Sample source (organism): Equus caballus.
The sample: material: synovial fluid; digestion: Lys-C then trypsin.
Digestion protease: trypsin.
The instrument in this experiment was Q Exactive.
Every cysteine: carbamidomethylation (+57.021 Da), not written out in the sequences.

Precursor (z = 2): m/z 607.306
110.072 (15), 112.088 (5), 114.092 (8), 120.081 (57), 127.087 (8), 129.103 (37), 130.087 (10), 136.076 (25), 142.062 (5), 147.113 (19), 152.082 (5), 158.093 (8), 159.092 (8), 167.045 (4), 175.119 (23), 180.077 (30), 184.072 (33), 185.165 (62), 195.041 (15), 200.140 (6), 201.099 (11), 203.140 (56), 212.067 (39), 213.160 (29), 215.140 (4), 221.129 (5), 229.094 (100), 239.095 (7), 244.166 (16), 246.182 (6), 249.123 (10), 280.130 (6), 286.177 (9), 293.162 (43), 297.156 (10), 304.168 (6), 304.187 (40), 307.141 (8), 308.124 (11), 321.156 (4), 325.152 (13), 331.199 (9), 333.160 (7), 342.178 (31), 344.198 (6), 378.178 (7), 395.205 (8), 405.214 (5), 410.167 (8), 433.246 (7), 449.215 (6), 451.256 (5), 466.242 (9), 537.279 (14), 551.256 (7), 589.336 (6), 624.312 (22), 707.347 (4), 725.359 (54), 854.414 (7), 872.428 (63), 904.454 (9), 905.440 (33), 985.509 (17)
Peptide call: NNLFTSAAGYR
P(correct): 99%
Modifications: none
Formula: C53H80N16O17
Calculated mass: 1212.5887 Da
Bond coverage: 8 of 10
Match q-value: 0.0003
Protein's organism: Equus caballus
Neutral mass: 1212.597 Da
Residues the ladder does not order: G9-Y10
Peak annotations:
ion	m/z
y_1	175.119
y_3	395.205
y_4	466.242
y_5	537.279
y_6	624.312
y_7	725.359
y_8	872.428
y_9	985.509
b_2	229.094
b_3	342.178
y_1-NH3	158.093
y_2-NH3	321.156
y_3-NH3	378.178
y_4-NH3	449.215
y_7-H2O	707.347
y_8-H2O	854.414
b_2-NH3	212.067
b_3-NH3	325.152
a_2	201.099
int(FT-CO)	221.129
int(FT)	249.123
imm R-NH3	112.088
imm F	120.081
imm Y	136.076